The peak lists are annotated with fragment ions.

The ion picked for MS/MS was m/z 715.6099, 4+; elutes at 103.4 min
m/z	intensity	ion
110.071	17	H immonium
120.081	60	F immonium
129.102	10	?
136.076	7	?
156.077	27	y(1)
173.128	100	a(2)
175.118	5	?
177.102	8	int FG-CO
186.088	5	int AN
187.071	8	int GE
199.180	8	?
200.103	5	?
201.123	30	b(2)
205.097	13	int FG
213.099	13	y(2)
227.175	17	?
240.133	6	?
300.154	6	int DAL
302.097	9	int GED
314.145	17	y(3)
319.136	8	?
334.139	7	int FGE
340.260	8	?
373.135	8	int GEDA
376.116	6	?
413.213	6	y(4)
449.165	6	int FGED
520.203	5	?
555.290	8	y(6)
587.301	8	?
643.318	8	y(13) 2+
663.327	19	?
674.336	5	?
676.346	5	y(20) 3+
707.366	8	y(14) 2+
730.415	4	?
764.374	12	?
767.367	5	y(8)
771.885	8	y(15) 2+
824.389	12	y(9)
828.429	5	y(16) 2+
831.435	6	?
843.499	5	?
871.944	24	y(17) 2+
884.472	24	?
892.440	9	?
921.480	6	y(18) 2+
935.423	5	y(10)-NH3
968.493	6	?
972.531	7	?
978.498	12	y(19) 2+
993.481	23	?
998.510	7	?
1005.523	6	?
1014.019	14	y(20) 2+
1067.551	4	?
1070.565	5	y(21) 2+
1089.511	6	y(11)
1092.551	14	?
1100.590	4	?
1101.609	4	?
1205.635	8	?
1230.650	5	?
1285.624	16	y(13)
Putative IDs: {"SIFGEDALANVSIEKPVHQGPDAAVTGH": "99%"}
Modified residues: none; Formula: C125H195N35O42; Precursor error: -3.3 ppm; Share of listed intensity explained: 65%; Cleavages seen: 18 of 27; Species: Mus musculus; Precursor neutral mass: 2858.410 Da; Termini: one end was not made by the enzyme

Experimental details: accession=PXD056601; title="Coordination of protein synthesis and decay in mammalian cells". The sample analysed here came from Mus musculus. Peptides were produced with trypsin as the protease. The mass spectrometer used was Orbitrap Exploris 480, with HCD as the fragmentation method.